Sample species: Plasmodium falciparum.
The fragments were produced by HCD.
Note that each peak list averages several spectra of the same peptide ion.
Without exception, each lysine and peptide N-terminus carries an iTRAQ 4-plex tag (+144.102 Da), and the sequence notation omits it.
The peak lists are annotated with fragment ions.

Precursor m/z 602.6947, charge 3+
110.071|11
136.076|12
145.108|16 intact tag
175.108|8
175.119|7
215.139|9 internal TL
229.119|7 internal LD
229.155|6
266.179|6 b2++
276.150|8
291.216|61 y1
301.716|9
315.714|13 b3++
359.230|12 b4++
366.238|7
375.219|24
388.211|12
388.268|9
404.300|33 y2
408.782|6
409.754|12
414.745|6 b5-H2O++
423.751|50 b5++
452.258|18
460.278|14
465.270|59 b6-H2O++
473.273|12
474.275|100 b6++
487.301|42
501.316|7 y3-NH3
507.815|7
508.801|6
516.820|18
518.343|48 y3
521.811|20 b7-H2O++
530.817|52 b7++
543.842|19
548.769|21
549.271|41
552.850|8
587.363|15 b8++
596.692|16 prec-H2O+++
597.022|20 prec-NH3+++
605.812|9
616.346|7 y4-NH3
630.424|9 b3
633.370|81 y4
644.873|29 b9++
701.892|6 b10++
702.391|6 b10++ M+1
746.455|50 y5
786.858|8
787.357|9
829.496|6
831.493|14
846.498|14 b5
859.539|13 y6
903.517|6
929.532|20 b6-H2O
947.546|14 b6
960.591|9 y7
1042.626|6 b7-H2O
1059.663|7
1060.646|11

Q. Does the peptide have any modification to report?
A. No, none.

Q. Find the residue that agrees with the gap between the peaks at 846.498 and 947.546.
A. It works out to 101.048, which fits threonine (T) (residue mass 101.048).

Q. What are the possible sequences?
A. NKVSETLLDNLK
Conf.: high

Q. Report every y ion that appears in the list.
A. y1, y2, y3, y4, y5, y6 and y7.

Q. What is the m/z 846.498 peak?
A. mz=846.498; ion=b5; description=the first 5 residues (NKVSE), charge 1+